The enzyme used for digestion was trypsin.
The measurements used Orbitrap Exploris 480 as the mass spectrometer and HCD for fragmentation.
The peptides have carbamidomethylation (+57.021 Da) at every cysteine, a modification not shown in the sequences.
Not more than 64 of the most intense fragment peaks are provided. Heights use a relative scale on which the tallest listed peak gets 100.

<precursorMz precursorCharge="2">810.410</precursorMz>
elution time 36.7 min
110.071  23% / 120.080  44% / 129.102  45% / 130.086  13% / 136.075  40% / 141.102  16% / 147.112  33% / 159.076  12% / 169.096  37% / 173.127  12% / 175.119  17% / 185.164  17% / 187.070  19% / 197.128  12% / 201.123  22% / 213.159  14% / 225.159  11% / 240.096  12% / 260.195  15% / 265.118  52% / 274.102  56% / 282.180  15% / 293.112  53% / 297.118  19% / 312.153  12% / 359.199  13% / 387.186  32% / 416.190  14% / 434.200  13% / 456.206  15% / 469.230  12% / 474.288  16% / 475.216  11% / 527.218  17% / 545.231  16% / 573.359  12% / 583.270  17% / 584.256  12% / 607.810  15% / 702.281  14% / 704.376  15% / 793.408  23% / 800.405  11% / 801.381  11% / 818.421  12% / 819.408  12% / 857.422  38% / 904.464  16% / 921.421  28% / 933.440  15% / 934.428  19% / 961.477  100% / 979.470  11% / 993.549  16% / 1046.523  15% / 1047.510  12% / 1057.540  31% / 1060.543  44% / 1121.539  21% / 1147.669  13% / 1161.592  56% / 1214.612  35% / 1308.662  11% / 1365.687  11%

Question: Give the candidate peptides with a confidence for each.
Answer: EYIPAIDNGIQGAMK (firm, 99%)

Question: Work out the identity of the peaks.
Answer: 129.102 = y1-H2O | 130.086 = y1-NH3 | 136.075 = Imm-Y | 147.112 = y1 | 265.118 = a2 | 282.180 = internal-IPA | 293.112 = b2 | 607.810 = y12^2+ | 704.376 = y7 | 801.381 = y8-NH3 | 818.421 = y8 | 933.440 = y9 | 1046.523 = y10